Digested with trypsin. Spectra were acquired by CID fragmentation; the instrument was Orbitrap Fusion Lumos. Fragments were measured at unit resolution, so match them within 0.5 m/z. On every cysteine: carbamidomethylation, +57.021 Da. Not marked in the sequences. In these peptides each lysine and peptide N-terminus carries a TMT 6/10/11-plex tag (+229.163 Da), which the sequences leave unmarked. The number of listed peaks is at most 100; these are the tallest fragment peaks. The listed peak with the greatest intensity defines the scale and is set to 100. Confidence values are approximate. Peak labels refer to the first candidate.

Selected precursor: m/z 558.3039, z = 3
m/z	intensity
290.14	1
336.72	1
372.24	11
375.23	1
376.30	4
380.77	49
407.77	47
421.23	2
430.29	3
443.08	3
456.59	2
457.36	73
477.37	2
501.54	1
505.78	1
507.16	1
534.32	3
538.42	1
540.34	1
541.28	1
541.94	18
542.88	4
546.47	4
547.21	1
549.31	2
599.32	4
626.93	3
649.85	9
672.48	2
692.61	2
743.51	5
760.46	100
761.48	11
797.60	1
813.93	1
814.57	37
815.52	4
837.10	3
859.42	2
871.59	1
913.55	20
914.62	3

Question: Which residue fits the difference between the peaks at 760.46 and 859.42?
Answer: gap=98.96; residue=valine (V); residue mass=99.07

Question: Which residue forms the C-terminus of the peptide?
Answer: That is arginine (R).

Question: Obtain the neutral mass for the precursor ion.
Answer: Subtract 1.00728 from the m/z and multiply the result by 3: 1671.890 Da.

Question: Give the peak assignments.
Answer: y4 534.32, y6 760.46, y6++ 380.77, y7 859.42, y7++ 430.29, b4 672.48, b5 743.51, b6 814.57, b6++ 407.77, b7 913.55, b7++ 457.36, b10++ 626.93, b11++ 692.61, y6 iso1 761.48, b6 iso1 815.52, b7 iso1 914.62

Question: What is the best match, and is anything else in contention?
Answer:
1. PTLMAAVPEIMDR - 99%

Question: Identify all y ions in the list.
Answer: y4, y6 and y7.

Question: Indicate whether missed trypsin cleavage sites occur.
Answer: None present.